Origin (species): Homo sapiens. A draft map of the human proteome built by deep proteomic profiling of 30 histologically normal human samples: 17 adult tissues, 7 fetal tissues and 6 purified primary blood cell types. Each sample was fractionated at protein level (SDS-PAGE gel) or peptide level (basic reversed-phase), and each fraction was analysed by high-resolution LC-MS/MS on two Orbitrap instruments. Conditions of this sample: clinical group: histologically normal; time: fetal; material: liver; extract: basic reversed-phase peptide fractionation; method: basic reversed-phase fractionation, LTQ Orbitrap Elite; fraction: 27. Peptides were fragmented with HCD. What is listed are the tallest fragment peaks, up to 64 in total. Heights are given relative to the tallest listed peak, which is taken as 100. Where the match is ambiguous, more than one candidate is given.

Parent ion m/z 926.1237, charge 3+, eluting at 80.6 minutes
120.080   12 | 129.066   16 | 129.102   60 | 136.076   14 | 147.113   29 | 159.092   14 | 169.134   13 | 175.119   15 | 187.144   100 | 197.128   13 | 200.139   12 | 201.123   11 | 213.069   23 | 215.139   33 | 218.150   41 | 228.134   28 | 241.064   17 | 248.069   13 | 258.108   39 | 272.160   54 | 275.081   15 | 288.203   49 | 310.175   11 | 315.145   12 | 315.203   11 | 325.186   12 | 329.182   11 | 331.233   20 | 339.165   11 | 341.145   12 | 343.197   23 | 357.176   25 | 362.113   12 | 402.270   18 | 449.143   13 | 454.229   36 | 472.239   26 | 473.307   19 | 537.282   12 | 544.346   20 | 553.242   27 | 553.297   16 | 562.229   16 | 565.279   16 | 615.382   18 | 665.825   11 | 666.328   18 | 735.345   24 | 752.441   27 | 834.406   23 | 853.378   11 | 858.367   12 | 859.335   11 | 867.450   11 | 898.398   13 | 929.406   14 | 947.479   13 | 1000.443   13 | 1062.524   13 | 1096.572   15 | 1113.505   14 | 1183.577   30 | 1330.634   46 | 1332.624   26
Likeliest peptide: TLGAEVQWSSC[+57.0215]NIFSTQDHAAAAIAK
Confidence in the match: very high
Mods: carbamidomethylation on C11
Formula: C120H186N34O40S
Precursor error: +7.4 ppm
Backbone bonds with an ion: 13 of 25
Species: Homo sapiens
Precursor neutral mass: 2775.349 Da
Residues whose order the peaks leave open: T1-L2, V6-S15, T16-D18
Peaks accounted for:
- a2+, 187.144
- y1-H2O+, 129.102
- b3+, 272.160
- y2+, 218.150
- int. GAE, 258.108
- b5-H2O+, 454.229
- b2+, 215.139
- y1+, 147.113
- int. VQ, 228.134
- y8+, 752.441
- b5+, 472.239
- int. EVQ, 357.176
- b4+, 343.197
- y3+, 331.233
- y6+, 544.346
- y5+, 473.307
- y7+, 615.382
- y4+, 402.270
- int. GA, 129.066
- b6-H2O+, 553.297
- int. C[+57.0215]N, 275.081
- y11+, 1096.572
- Imm-W, 159.092
- int. SC[+57.0215], 248.069
- int. SSC[+57.0215]N, 449.143
- b2-H2O+, 197.128
- y2-H2O+, 200.139
- int. SC[+57.0215]N, 362.113
- int. QW, 315.145
- b4-H2O+, 325.186
- Imm-F, 120.080
- y2-NH3+, 201.123
- int. EVQ-H2O, 339.165
- a4+, 315.203